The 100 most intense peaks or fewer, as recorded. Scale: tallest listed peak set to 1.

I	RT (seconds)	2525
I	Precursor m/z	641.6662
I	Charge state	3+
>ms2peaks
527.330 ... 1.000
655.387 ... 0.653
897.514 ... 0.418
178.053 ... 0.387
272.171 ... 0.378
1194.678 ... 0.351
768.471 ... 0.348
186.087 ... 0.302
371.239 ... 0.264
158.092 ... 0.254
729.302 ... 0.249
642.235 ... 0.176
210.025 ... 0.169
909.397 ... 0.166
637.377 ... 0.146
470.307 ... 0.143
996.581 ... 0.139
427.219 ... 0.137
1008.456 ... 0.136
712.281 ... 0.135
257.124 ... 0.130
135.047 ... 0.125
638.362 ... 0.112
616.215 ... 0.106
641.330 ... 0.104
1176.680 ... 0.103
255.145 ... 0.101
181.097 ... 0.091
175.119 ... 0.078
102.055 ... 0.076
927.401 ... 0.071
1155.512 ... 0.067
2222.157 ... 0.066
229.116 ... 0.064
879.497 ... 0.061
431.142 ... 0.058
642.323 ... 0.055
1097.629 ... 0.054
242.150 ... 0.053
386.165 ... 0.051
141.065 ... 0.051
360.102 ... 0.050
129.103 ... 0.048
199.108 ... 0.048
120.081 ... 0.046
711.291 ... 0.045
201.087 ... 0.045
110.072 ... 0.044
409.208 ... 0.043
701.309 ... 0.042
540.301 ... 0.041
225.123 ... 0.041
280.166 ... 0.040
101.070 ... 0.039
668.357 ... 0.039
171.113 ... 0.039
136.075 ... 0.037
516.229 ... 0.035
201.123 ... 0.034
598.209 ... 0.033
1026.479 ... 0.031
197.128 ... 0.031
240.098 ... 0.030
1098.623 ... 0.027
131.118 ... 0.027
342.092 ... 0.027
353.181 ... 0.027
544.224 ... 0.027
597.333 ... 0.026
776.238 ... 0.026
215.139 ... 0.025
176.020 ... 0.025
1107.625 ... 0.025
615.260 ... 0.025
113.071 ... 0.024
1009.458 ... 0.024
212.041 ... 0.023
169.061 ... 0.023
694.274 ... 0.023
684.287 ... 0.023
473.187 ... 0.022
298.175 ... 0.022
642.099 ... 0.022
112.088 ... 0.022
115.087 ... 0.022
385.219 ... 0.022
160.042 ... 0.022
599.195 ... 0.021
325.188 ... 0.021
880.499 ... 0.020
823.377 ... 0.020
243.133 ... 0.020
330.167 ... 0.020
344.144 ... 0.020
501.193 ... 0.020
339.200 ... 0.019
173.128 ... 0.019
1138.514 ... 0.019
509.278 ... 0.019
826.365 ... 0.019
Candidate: NAAEDDLPTVELQGVVPR
Estimated probability: 99%
Close rivals: none
Mods: none
Molecular formula: C82H135N23O30
Calculated mass: 1921.9745 Da
Mass error: +1.2 ppm
Intensity explained: 78%
Bond coverage: 16 of 17
Measured neutral mass: 1921.977 Da
What each peak is:
immonium Q: 101.070
immonium E: 102.055
immonium R-NH3: 112.088
a2+: 158.092
b2-NH3+: 169.061
PT-CO internal: 171.113
TV-CO internal: 173.128
y1+: 175.119
PT-H2O internal: 181.097
b2+: 186.087
VP internal: 197.128
PT internal: 199.108
AE internal: 201.087
TV internal: 201.123
EL-CO internal: 215.139
EL-H2O internal: 225.123
DL internal: 229.116
b3-NH3+: 240.098
LQ internal: 242.150
EL internal: 243.133
y2-NH3+: 255.145
b3+: 257.124
y2+: 272.171
PTV-H2O internal: 280.166
PTV internal: 298.175
TVE internal: 330.167
EDD-H2O internal: 342.092
DDL internal: 344.144
EDD internal: 360.102
y3+: 371.239
b4+: 386.165
DLPT internal: 427.219
AEDD internal: 431.142
y4+: 470.307
EDDL internal: 473.187
b5+: 501.193
y5+: 527.330
PTVEL internal: 540.301
b6-H2O+: 598.209
b6-NH3+: 599.195
b6+: 616.215
y6-NH3+: 638.362
y6+: 655.387
PTVELQ internal: 668.357
a7+: 701.309
b7-H2O+: 711.291
b7-NH3+: 712.281
b7+: 729.302
y7+: 768.471
y8-H2O+: 879.497
y8-H2O+ isotope: 880.499
y8+: 897.514
b9-H2O+: 909.397
b9+: 927.401
y9+: 996.581
b10-H2O+: 1008.456
b10-H2O+ isotope: 1009.458
b10+: 1026.479
y10+: 1097.629
b11+: 1155.512
y11-H2O+: 1176.680
y11+: 1194.678

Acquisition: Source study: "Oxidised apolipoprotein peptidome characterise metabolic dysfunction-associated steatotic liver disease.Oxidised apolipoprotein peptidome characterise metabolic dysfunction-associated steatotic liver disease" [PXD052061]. The sample originates from Homo sapiens. Conditions of this sample: material: serum. The experiment did not involve protease digestion of the sample. Measurements were performed with Q Exactive as the instrument.